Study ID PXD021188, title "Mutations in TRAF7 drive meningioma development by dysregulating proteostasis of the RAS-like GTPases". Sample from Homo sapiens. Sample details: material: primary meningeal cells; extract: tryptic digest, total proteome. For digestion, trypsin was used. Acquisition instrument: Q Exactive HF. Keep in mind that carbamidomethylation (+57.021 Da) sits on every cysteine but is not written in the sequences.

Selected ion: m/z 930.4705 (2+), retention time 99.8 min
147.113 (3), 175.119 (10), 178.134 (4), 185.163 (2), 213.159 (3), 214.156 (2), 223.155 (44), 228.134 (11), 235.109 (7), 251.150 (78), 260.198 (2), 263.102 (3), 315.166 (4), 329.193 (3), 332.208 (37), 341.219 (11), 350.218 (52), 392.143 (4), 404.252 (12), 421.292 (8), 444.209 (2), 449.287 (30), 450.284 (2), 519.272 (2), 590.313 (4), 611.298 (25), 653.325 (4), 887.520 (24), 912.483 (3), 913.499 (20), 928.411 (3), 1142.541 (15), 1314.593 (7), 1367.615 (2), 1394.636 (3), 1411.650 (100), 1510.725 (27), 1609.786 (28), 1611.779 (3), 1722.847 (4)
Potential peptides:
- HLVVPGDTITTDTGFMR - very strong, 99%
PTMs: none
Theoretical neutral mass: 1858.9247 Da
Precursor mass error: +0.9 ppm
Intensity explained: 78%
Bonds covered: 9 of 16
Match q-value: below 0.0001
Source protein: Exosome complex component RRP4 (EXOSC2, Q13868)
Stretches of unproven order: G6-D7, T8-I9, T10-D12, T13-M16
Ion assignments: 175.12 = y1; 185.16 = int(LV-CO); 213.16 = int(LV); 223.16 = a2; 251.15 = b2; 332.21 = b3-H2O; 350.22 = b3; 421.29 = a4; 449.29 = b4; 611.30 = y5; 928.41 = y8; 1142.54 = y10; 1314.59 = y12; 1394.64 = y13-NH3; 1411.65 = y13; 1510.73 = y14; 1609.79 = y15; 1722.85 = y16